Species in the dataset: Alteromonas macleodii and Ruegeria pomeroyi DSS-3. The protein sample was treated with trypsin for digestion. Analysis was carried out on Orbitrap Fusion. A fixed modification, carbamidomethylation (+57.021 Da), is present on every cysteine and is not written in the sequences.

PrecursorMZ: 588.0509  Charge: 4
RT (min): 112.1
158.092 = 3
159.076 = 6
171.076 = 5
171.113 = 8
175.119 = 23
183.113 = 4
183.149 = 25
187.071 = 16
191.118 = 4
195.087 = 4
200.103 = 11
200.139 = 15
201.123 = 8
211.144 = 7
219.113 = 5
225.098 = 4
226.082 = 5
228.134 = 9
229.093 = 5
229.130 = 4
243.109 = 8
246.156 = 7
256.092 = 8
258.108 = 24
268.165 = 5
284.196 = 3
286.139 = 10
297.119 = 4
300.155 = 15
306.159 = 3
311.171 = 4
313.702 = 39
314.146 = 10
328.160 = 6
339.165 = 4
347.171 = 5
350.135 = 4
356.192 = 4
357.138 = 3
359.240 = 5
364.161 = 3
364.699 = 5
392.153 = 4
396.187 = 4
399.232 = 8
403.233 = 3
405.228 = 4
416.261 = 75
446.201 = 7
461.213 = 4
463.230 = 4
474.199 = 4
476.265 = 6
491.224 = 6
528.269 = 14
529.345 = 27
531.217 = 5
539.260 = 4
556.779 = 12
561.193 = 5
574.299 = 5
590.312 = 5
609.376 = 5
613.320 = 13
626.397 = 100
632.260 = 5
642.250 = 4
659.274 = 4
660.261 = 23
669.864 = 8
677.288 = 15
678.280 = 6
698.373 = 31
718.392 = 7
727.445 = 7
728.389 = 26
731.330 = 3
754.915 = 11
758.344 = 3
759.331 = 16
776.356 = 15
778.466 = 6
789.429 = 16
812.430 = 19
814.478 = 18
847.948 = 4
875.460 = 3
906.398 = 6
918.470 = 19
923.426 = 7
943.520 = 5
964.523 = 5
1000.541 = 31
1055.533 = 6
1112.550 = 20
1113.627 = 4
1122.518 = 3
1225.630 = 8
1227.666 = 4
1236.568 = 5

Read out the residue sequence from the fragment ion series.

A precursor at m/z 588.0509 with charge 4+ means a neutral mass of 2348.174 Da.

y ions in order from the C-terminus, measured from water plus a proton (19.018):
y1 175.119: +156.101 = R
y2 246.156: +71.037 = A
y3 359.240: +113.084 = L/I
y4 416.261: +57.021 = G
y5 529.345: +113.084 = L/I
y6 626.397: +97.052 = P
y7 727.445: +101.048 = T
y8 814.478: +87.033 = S
y9 943.520: +129.042 = E
y10 1000.541: +57.021 = G
y11 1113.627: +113.086 = L/I
y12 1227.666: +114.039 = N
From the final y ion to the whole peptide (MH+): 1121.52 = a stretch that the mass alone does not identify

Beginning at a proton (1.007), read the b ions from the N-terminus:
b(n) 328.160: +327.153 = a stretch that the mass alone does not identify
b(n) 491.224: +163.064 = Y
b(n) 677.288: +186.064 = a gap consistent with W, or A + D, or E + G
b(n) 776.356: +99.068 = V
b(n) 923.426: +147.070 = F
b(n) 1122.518: +199.092 = a gap consistent with A + Q
b(n) 1236.568: +114.050 = N

That gives [327.153]Y[186.064]VF[199.092]NLGESTPLGLAR; these steps do not settle the rest. Each L may be isoleucine.

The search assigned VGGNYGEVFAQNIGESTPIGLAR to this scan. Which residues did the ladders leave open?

327.153: VGGN, 327.154 by calculation
186.064: GE, 186.064 by calculation
199.092: AQ, 199.096 by calculation
Whole peptide: calculated 2348.176 Da, measured 2348.174.

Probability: 0.99
Ion assignments: 158.09: y1-NH3; 159.08: internal-GE-CO; 171.11: internal-IG; 175.12: y1; 183.15: internal-PI-CO; 187.07: internal-GE; 191.12: internal-FA-CO; 200.10: internal-AQ; 200.14: internal-NI-CO; 211.14: internal-PI; 219.11: internal-FA; 228.13: internal-NI; 229.09: internal-GGN; 229.13: y2-NH3; 243.11: internal-QN; 246.16: y2; 268.17: internal-PIG; 284.20: internal-IGL; 286.14: internal-GEV; 300.16: internal-IGE; 313.70: y6++; 314.15: internal-AQN; 328.16: b4; 347.17: internal-FAQ; 350.14: internal-YGE; 356.19: internal-QNI; 359.24: y3; 392.15: internal-GGNY; 399.23: y4-NH3; 416.26: y4; 461.21: internal-FAQN; 463.23: a5; 474.20: b5-NH3; 491.22: b5; 529.35: y5; 531.22: b6-NH3; 609.38: y6-NH3; 626.40: y6; 659.27: b7-H2O; 660.26: b7-NH3; 677.29: b7; 727.45: y7; 758.34: b8-H2O; 759.33: b8-NH3; 776.36: b8; 814.48: y8; 906.40: b9-NH3; 923.43: b9; 943.52: y9; 1000.54: y10; 1113.63: y11; 1122.52: b11; 1227.67: y12; 1236.57: b12